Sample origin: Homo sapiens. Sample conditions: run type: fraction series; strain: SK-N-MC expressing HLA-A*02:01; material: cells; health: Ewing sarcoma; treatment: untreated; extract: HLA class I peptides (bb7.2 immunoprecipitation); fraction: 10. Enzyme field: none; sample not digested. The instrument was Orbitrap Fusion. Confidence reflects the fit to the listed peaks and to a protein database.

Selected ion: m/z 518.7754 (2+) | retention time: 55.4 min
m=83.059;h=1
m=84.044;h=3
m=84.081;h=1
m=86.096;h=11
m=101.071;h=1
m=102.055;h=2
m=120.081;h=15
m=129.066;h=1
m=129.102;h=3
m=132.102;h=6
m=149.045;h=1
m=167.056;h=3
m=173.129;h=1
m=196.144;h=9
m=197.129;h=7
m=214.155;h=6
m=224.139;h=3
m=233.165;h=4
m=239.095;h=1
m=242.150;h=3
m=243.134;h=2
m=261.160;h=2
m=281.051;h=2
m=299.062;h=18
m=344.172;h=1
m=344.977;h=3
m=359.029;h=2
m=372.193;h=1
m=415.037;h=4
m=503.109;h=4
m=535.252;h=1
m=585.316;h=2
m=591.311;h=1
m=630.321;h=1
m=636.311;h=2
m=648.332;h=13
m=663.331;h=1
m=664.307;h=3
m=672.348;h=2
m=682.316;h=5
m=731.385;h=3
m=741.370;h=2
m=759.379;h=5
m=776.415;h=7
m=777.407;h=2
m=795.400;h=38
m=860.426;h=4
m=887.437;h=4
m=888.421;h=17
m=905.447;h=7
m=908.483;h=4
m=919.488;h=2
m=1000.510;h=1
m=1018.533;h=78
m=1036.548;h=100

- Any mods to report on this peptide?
  No modification to report.

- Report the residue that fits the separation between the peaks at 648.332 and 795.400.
  Gap of 147.068 observed, consistent with residue mass 147.068 for phenylalanine (F).

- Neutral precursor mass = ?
  1035.536 Da, obtained as 2 × (m/z − 1.00728).

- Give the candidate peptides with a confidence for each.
  QLFGRSSEL [99%]

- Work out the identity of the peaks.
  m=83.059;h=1 [unknown]
m=84.044;h=3 [E-H2O immonium]
m=84.081;h=1 [unknown]
m=86.096;h=11 [L/I immonium]
m=101.071;h=1 [a1]
m=102.055;h=2 [E immonium]
m=120.081;h=15 [F immonium]
m=129.066;h=1 [unknown]
m=129.102;h=3 [unknown]
m=132.102;h=6 [y1]
m=149.045;h=1 [unknown]
m=167.056;h=3 [unknown]
m=173.129;h=1 [unknown]
m=196.144;h=9 [unknown]
m=197.129;h=7 [unknown]
m=214.155;h=6 [a2]
m=224.139;h=3 [b2-H2O]
m=233.165;h=4 [unknown]
m=239.095;h=1 [unknown]
m=242.150;h=3 [b2]
m=243.134;h=2 [y2-H2O]
m=261.160;h=2 [unknown]
m=281.051;h=2 [unknown]
m=299.062;h=18 [unknown]
m=344.172;h=1 [unknown]
m=344.977;h=3 [unknown]
m=359.029;h=2 [unknown]
m=372.193;h=1 [b3-NH3]
m=415.037;h=4 [unknown]
m=503.109;h=4 [unknown]
m=535.252;h=1 [unknown]
m=585.316;h=2 [b5-NH3]
m=591.311;h=1 [y5]
m=630.321;h=1 [y6-H2O]
m=636.311;h=2 [unknown]
m=648.332;h=13 [y6]
m=663.331;h=1 [unknown]
m=664.307;h=3 [unknown]
m=672.348;h=2 [b6-NH3]
m=682.316;h=5 [unknown]
m=731.385;h=3 [unknown]
m=741.370;h=2 [unknown]
m=759.379;h=5 [b7-NH3]
m=776.415;h=7 [unknown]
m=777.407;h=2 [unknown]
m=795.400;h=38 [y7]
m=860.426;h=4 [unknown]
m=887.437;h=4 [b8-H2O]
m=888.421;h=17 [b8-NH3]
m=905.447;h=7 [b8]
m=908.483;h=4 [y8]
m=919.488;h=2 [unknown]
m=1000.510;h=1 [unknown]
m=1018.533;h=78 [unknown]
m=1036.548;h=100 [p]

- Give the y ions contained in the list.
  y1, y5, y6, y7 and y8.

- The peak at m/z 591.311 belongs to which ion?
  Ion: y5. m/z: 591.311. Corresponds to the last 5 residues (RSSEL), charge 1+.